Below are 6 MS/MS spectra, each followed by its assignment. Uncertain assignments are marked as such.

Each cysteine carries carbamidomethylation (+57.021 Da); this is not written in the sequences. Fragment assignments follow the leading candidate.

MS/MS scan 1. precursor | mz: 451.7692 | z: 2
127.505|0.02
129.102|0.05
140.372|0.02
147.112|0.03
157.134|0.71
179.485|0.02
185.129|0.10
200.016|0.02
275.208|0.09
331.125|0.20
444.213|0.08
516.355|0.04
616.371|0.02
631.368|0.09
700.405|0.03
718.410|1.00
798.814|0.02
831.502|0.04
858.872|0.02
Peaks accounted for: 147.112 -> y1 +K, 275.208 -> y2 +K, 516.355 -> y4 +QI, 631.368 -> y5 +D, 718.410 -> y6 +S, 831.502 -> y7 +I, 185.129 -> b2 +AI, 129.102 -> y1-H2O, 700.405 -> y6-H2O, 157.134 -> a2, 331.125 -> internal-SDQ
Candidate: AISDQIKK
How sure: 95%

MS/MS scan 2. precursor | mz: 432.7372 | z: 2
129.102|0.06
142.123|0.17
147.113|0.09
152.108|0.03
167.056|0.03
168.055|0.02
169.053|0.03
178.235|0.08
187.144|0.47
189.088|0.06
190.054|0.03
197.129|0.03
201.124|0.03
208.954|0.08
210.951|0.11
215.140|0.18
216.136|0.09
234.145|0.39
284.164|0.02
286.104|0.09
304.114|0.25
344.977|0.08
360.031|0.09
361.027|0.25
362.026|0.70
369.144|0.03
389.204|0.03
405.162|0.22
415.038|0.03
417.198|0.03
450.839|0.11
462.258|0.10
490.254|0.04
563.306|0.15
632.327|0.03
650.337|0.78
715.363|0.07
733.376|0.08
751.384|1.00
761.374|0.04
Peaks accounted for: no ion series assigned
Candidate: unassigned

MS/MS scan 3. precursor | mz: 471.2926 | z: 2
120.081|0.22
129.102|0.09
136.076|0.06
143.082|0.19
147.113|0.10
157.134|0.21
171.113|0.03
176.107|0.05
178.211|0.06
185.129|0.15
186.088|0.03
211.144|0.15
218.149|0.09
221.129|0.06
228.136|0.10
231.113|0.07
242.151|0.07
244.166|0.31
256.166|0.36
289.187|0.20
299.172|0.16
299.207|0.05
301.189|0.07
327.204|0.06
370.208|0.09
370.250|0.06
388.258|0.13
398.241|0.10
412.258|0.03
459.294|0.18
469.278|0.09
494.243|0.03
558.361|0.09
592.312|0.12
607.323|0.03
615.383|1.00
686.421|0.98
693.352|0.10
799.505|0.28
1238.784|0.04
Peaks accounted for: 147.113 -> y1 +K, 218.149 -> y2 +A, 289.187 -> y3 +A, 388.258 -> y4 +V, 459.294 -> y5 +A, 558.361 -> y6 +V, 615.383 -> y7 +G, 686.421 -> y8 +A, 799.505 -> y9 +L, 143.082 -> b2 +AA, 256.166 -> b3 +L, 327.204 -> b4 +A, 129.102 -> y1-H2O, 299.207 -> a4, 157.134 -> internal-AL-CO, 171.113 -> internal-VA, 185.129 -> internal-AL, 228.136 -> internal-AGV, 242.151 -> internal-LAG, 299.172 -> internal-AGVA
Candidate: AALAGVAVAAK
How sure: 99%

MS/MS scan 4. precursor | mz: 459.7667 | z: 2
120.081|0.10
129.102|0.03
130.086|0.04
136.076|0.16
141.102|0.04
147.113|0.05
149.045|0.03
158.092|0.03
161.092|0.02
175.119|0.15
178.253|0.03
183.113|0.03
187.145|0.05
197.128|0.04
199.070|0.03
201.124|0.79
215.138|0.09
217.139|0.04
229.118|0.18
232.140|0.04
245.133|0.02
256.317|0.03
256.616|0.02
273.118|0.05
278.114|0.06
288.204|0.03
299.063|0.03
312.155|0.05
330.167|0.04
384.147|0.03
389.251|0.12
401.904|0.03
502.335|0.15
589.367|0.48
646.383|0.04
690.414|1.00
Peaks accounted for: 175.119 -> y1 +R, 288.204 -> y2 +L, 389.251 -> y3 +T, 502.335 -> y4 +L, 589.367 -> y5 +S, 690.414 -> y6 +T, 229.118 -> b2 +DL, 330.167 -> b3 +T, 158.092 -> y1-NH3, 312.155 -> b3-H2O, 201.124 -> a2, 187.145 -> internal-LT-CO, 197.128 -> internal-LT-H2O, 215.138 -> internal-LT
Candidate: DLTSLTLR
How sure: 95%

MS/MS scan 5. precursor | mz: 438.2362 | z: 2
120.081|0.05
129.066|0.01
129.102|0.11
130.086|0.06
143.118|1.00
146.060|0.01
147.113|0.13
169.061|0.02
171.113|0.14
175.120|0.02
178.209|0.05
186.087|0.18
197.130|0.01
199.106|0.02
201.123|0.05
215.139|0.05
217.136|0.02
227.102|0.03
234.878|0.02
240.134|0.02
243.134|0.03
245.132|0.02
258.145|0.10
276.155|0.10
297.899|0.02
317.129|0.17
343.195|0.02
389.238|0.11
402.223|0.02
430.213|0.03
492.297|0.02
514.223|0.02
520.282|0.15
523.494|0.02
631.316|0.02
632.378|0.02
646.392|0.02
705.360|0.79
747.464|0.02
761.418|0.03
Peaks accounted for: 147.113 -> y1 +K, 276.155 -> y2 +E, 389.238 -> y3 +L, 520.282 -> y4 +M, 705.360 -> y6 +GQ, 171.113 -> b2 +GI, 129.102 -> y1-H2O, 130.086 -> y1-NH3, 258.145 -> y2-H2O, 631.316 -> y5-NH3, 143.118 -> a2, 186.087 -> internal-GQ, 215.139 -> internal-LE-CO, 217.136 -> internal-ML-CO, 243.134 -> internal-LE, 245.132 -> internal-ML, 317.129 -> internal-GQM, 430.213 -> internal-IGQM
Candidate: GIGQMLEK
How sure: 85%

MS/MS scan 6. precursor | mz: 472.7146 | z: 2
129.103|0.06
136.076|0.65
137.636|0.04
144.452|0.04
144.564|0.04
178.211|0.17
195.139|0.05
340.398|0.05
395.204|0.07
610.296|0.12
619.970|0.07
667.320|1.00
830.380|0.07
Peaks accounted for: 395.204 -> y3 +GYR, 610.296 -> y5 +SQ, 667.320 -> y6 +G, 830.380 -> y7 +Y, 136.076 -> Y immonium
Candidate: GGYGSQGYR
How sure: 90%

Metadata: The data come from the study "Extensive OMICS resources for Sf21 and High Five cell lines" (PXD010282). Species in the dataset: Spodoptera frugiperda and Trichoplusia ni. Digestion protease: trypsin. Multiply charged fragments may be listed at their singly charged m/z, since the data were charge-deconvoluted.